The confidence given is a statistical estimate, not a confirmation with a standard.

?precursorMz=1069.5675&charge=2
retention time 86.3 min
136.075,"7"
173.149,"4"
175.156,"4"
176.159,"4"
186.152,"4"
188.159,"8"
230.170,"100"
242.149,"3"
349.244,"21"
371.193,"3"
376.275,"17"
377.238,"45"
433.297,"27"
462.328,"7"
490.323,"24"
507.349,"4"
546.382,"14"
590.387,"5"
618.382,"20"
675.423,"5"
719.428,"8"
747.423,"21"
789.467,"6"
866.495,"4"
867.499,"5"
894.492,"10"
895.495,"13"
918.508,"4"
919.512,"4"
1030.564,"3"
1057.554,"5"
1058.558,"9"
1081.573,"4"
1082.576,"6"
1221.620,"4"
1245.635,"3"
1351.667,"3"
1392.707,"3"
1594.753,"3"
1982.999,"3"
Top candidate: (+229.16)-FLQEFYYENELGK(+229.16) (confidence 99%)
Mods: a TMT 6/10/11-plex tag on the N-terminus and a TMT 6/10/11-plex tag on K13; Elemental formula: C96[13C]8H150N18[15N]2O28; Intensity explained: 82%; Bonds covered: 12 of 12; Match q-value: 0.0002; Residues whose order the peaks leave open: none
Identified fragments: 136.075 (immonium Y); 230.170 (intact tag); 242.149 (internal LQ); 349.244 (a1); 371.193 (internal LQE); 376.275 (y1); 377.238 (b1); 433.297 (y2); 462.328 (a2); 490.323 (b2); 546.382 (y3); 590.387 (a3); 618.382 (b3); 675.423 (y4); 719.428 (a4); 747.423 (b4); 789.467 (y5); 866.495 (a5); 894.492 (b5); 918.508 (y6); 919.512 (y6+i); 1057.554 (b6); 1081.573 (y7)

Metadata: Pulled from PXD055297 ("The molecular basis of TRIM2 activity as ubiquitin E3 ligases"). The study covers Homo sapiens and Mus musculus. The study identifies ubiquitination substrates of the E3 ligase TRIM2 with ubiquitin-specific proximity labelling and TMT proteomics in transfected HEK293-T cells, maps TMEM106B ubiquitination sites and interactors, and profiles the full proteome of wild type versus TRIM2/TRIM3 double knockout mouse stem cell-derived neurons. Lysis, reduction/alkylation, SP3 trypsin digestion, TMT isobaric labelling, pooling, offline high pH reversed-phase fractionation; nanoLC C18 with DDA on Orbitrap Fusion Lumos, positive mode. Conditions of this sample: method: TMT isobaric labelling, high pH reversed-phase fractionation, nanoLC-MS/MS DDA; fraction: fraction 3. Proteolysis was carried out with trypsin. Fragmentation method: HCD.